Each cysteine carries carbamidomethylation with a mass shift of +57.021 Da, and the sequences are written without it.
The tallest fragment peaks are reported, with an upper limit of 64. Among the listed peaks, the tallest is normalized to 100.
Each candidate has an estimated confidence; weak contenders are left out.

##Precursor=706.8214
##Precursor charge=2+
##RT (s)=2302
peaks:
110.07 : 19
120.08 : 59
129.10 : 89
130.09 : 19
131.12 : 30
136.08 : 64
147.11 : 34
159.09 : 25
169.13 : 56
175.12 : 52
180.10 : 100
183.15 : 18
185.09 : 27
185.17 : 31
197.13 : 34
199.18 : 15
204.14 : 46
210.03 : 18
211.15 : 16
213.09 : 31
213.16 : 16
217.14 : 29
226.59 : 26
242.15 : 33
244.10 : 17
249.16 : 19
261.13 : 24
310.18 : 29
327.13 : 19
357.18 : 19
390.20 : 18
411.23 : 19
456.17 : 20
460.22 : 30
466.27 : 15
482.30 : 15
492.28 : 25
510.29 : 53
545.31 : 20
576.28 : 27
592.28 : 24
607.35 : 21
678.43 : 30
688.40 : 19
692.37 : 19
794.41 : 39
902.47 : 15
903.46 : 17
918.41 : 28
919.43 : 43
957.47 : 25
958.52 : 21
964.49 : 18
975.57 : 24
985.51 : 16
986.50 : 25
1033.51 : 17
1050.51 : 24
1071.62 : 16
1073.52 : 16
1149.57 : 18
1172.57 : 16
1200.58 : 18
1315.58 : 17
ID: PDNEYGSLFADGK
Conf.: firm, 99%
Precursor error: +1.9 ppm; Matched intensity: 29%; Termini: one end was not made by the enzyme
Fragment annotation:
ion	m/z
y1-18	129.10
imm. Y	136.08
imm. F	120.08
y2	204.14
y8	794.41
y1	147.11
b2	213.09
a2	185.09
y9	957.47
b4	456.17
b3	327.13
y1-17	130.09
y4	390.20
y12	1315.58
int(ADG)	244.10

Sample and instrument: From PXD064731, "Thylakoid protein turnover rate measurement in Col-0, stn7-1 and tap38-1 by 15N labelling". Sample: Arabidopsis thaliana. Conditions of this sample: strain: Col-0; genotype: wild type; treatment: 15N metabolic labelling. The enzyme used for digestion was trypsin. Precursors were fragmented using HCD; instrument: Orbitrap Exploris 240.